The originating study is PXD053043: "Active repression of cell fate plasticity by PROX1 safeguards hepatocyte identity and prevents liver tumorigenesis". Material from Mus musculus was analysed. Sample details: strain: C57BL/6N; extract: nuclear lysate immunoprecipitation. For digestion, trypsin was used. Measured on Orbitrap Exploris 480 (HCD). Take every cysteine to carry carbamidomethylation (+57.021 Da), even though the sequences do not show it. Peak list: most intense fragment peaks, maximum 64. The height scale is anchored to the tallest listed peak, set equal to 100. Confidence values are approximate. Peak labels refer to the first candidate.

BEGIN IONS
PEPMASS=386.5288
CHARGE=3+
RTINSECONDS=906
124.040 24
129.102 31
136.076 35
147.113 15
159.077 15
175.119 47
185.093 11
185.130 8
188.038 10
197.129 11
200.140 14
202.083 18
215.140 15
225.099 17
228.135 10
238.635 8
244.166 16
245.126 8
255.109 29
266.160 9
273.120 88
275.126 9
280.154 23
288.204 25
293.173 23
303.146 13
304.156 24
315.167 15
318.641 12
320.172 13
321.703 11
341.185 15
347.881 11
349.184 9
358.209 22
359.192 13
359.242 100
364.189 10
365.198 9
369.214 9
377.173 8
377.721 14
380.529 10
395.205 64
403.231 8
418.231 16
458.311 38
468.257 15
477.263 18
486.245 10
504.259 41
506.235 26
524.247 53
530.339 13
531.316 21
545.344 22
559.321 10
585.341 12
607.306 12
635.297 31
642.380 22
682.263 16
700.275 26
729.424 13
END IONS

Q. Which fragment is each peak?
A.
m/z 359.242: y3
m/z 175.119: y1
m/z 458.311: y4
m/z 700.275: b7
m/z 288.204: y2
m/z 545.344: y5
m/z 477.263: y9++
m/z 682.263: b7-H2O
m/z 468.257: y9-H2O++
m/z 729.424: y7
m/z 321.703: y6++
m/z 380.529: prec-H2O+++
m/z 365.198: prec-CH4SO+++

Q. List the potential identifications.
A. GM[+15.9949]SHSPSVALR (0.99)

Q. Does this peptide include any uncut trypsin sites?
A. Missed cleavages: none.

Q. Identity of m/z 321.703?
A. Ion: y6++. m/z: 321.703. Corresponds to the last 6 residues (PSVALR), charge 2+.

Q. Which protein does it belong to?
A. Prospero homeobox protein 1 (Prox1, P48437), residues 175 to 185.